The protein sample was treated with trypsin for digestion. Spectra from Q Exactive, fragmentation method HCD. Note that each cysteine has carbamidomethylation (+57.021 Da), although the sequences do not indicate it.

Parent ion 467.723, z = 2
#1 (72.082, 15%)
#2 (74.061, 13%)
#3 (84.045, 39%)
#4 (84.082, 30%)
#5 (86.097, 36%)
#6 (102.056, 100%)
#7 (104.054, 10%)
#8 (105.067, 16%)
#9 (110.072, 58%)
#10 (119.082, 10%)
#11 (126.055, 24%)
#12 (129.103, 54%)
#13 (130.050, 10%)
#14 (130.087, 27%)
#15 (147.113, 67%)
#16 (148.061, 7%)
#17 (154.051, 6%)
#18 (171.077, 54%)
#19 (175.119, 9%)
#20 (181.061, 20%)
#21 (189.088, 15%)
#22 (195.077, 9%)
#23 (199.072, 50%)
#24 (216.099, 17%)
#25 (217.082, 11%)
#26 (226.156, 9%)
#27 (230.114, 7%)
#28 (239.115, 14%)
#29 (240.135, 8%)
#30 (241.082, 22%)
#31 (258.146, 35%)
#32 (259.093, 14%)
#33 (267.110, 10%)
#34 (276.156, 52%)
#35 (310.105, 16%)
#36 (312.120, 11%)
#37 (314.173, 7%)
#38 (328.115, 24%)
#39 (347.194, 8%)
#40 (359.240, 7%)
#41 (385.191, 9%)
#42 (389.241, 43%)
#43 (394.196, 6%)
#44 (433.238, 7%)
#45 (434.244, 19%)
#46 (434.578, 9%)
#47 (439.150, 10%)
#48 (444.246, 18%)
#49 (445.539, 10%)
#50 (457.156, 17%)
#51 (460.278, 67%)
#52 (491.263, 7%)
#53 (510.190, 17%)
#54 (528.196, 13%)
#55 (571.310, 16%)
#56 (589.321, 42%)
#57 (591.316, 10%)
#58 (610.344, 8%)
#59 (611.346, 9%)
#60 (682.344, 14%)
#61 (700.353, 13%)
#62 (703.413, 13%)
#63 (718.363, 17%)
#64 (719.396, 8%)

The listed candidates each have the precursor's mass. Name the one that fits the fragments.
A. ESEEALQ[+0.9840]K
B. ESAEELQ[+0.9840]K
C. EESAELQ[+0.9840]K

Option A. The b and y ion matches total 7 for A, 5 for B and 5 for C.

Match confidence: almost certain
Peak identities:
84.045  immonium E-H2O
84.082  immonium K-NH3
86.097  immonium L/I
102.056  a(1)
129.103  y(1)-H2O
130.087  y(1)-NH3
147.113  y(1)
189.088  a(2)
199.072  b(2)-H2O
217.082  b(2)
241.082  int. EE-H2O
258.146  y(2)-H2O
259.093  int. EE
276.156  y(2)
314.173  int. EAL
328.115  b(3)-H2O
389.241  y(3)
394.196  y(7)-H2O++
457.156  b(4)-H2O
460.278  y(4)
528.196  b(5)-H2O
571.310  y(5)-H2O
589.321  y(5)
700.353  y(6)-H2O
718.363  y(6)